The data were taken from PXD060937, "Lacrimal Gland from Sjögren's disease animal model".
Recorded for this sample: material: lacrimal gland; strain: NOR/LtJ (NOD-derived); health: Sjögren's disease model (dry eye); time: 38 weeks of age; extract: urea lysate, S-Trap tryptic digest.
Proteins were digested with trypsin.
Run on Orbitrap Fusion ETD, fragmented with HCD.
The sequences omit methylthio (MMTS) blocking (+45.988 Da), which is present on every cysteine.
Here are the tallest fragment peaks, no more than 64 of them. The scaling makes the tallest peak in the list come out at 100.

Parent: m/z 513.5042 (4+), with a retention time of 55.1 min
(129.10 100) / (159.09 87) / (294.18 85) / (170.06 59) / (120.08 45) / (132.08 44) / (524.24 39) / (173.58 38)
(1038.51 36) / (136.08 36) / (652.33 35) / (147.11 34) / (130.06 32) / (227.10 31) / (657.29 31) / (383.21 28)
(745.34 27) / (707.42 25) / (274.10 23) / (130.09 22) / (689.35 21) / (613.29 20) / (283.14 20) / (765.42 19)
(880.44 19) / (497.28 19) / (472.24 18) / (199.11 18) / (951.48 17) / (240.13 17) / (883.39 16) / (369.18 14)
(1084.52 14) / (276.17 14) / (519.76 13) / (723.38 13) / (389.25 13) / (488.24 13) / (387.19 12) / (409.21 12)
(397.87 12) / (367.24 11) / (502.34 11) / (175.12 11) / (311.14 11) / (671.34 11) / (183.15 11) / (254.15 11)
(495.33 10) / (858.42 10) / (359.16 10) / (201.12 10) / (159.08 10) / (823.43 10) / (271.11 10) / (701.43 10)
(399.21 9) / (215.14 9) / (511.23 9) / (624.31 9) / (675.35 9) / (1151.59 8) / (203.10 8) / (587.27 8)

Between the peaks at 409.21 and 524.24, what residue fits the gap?
For a gap of 115.03, the match is aspartate (D), with residue mass 115.03.

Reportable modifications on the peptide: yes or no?
No.

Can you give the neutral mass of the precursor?
The m/z less the proton mass (1.00728), all multiplied by 4, is 2049.988 Da.

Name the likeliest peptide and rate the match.
WTEKEPEISADLKDDFK
Confidence: almost certain, 99%

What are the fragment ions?
147.11 [y1]; 294.18 [y2]; 409.21 [y3]; 524.24 [y4]; 652.33 [y5]; 765.42 [y6]; 383.21 [y6²⁺]; 880.44 [y7]; 951.48 [y8]; 1038.51 [y9]; 519.76 [y9²⁺]; 1151.59 [y10]; 689.35 [y12²⁺]; 129.10 [y1-H2O]; 130.09 [y1-NH3]; 276.17 [y2-H2O]; 657.29 [b5-NH3]; 883.39 [b7-NH3]; 159.08 [internal SA]; 199.11 [internal EP-CO]; 201.12 [internal IS]; 227.10 [internal EP]; 274.10 [internal SAD]; 359.16 [internal KDD]; 369.18 [internal EKE-H2O]; 387.19 [internal EKE]; 472.24 [internal DLKD]; 488.24 [internal TEKE]; 613.29 [internal PEISAD]; 120.08 [imm(F)]; 159.09 [imm(W)]

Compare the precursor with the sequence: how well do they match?
Error in ppm: -0.9 (calculated m/z 513.5047).

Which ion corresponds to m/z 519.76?
m/z 519.76 is identified as y9²⁺, representing the last 9 residues (SADLKDDFK), charge 2+.

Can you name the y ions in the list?
y1, y2, y3, y4, y5, y6, y7, y8, y9, y10 and y12.